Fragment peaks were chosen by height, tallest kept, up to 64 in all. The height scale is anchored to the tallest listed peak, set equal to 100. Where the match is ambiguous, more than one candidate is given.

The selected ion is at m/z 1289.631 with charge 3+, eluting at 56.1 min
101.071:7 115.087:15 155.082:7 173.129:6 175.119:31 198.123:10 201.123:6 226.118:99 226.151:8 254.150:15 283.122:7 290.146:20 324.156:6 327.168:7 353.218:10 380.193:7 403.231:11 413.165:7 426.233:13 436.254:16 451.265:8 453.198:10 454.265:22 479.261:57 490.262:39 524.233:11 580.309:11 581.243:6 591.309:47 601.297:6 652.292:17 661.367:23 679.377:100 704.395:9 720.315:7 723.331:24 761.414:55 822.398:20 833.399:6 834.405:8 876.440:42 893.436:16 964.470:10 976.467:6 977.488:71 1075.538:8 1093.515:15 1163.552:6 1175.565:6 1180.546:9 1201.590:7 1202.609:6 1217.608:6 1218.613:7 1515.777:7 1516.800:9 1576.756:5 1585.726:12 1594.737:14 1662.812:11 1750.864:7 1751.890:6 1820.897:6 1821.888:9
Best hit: VTPQPGVPPEEAGAAVAAESSTGIWTTVWTDGLTSLDR (90%)
Calculated monoisotopic mass: 3865.9010 Da
Share of listed intensity explained: 67%
From protein: Ribulose bisphosphate carboxylase large chain (LOC107816460, A0A1S4C957)
Annotation: 175.119 -> y1 +R | 290.146 -> y2 +D | 403.231 -> y3 +L | 490.262 -> y4 +S | 591.309 -> y5 +T | 704.395 -> y6 +L | 761.414 -> y7 +G | 876.440 -> y8 +D | 977.488 -> y9 +T | 201.123 -> b2 +VT | 426.233 -> b4 +PQ | 580.309 -> b6 +PG | 679.377 -> b7 +V | 1202.609 -> b12 | 1175.565 -> y22-17^2 | 661.367 -> b7-18 | 173.129 -> a2 | 155.082 -> internal PG | 198.123 -> internal PQ-28 | 226.118 -> internal PQ | 254.150 -> internal PGV | 324.156 -> internal PPE | 327.168 -> internal TPQ | 380.193 -> internal PQPG | 453.198 -> internal PPEE | 479.261 -> internal PQPGV | 524.233 -> internal PPEEA | 101.071 -> Q immonium

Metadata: The origin of the sample is Nicotiana benthamiana. The peptides come from proteins digested with trypsin. The instrument in this experiment was Q Exactive.